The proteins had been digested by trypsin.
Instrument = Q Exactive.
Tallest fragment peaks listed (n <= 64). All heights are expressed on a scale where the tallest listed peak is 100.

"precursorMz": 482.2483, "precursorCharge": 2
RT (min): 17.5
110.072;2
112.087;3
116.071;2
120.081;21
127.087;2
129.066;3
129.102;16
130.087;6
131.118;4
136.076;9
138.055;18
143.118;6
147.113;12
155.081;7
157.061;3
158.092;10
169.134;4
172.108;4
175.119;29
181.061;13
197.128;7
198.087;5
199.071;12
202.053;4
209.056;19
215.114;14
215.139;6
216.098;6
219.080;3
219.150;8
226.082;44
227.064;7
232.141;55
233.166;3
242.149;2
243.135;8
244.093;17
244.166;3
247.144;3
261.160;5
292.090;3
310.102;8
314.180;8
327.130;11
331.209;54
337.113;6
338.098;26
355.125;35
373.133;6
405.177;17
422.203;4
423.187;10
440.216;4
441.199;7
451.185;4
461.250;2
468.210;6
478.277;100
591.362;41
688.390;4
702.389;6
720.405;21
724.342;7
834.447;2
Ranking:
  ENELFVGR [secure]
Formula: C42H66N12O14
Calculated mass: 962.4821 Da
Intensity explained: 65%
Backbone bonds with an ion: 7 of 7
Explained peaks: 112.087 immonium R-NH3, 120.081 immonium F, 158.092 y1-NH3, 175.119 y1, 215.114 y2-NH3, 215.139 EL-CO internal, 216.098 a2, 219.150 FV-CO internal, 226.082 b2-H2O, 227.064 b2-NH3, 232.141 y2, 233.166 LF-CO internal, 243.135 EL internal, 244.093 b2, 247.144 FV internal, 261.160 LF internal, 314.180 y3-NH3, 331.209 y3, 355.125 b3-H2O, 373.133 b3, 461.250 y4-NH3, 468.210 b4-H2O, 478.277 y4, 591.362 y5, 702.389 y6-H2O, 720.405 y6, 834.447 y7